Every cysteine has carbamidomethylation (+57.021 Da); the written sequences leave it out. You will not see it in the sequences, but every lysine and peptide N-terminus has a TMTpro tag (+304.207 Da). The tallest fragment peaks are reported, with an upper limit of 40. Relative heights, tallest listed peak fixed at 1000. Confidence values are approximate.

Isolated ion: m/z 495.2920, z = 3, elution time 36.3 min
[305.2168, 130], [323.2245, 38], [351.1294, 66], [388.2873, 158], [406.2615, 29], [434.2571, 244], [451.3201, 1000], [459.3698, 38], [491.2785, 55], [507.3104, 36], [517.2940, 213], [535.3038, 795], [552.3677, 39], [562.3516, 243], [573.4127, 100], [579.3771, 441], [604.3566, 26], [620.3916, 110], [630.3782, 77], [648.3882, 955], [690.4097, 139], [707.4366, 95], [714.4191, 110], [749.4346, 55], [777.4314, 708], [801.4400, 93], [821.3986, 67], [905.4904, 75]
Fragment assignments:
- 305.2168: whole tag
- 406.2615: a(1)
- 434.2571: b(1)
- 451.3201: y(1)
- 507.3104: a(2)
- 517.2940: b(2)-H2O
- 535.3038: b(2)
- 562.3516: y(2)-NH3
- 579.3771: y(2)
- 620.3916: a(3)
- 630.3782: b(3)-H2O
- 648.3882: b(3)
- 690.4097: y(3)-NH3
- 707.4366: y(3)
- 749.4346: a(4)
- 777.4314: b(4)
- 905.4904: b(5)
ID: ETLEQQK
Estimated confidence: 0.99
Other candidates: n/a
PTMs: only the fixed ones
Molecular formula: C52[13C]14H112N12[15N]4O21
Calculated monoisotopic mass: 1482.8539 Da
Mass error: +0.2 ppm
Backbone bonds with an ion: 6 of 6
Source protein: Coatomer subunit alpha (COPA, P53621)
Residues: 1076-1082
Precursor neutral mass: 1482.854 Da

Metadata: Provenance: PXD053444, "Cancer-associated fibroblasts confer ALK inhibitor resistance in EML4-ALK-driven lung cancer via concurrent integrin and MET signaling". Origin (species): Homo sapiens. The sample: run type: fraction series; extract: whole proteome (no phospho-enrichment); tmt channels: vehicle (DMSO) or ALK inhibitor (AL1), monoculture or coculture with fibroblasts, 4 replicates each; fraction: 09. The proteins were cleaved with trypsin. What were the spectra measured on? Q Exactive.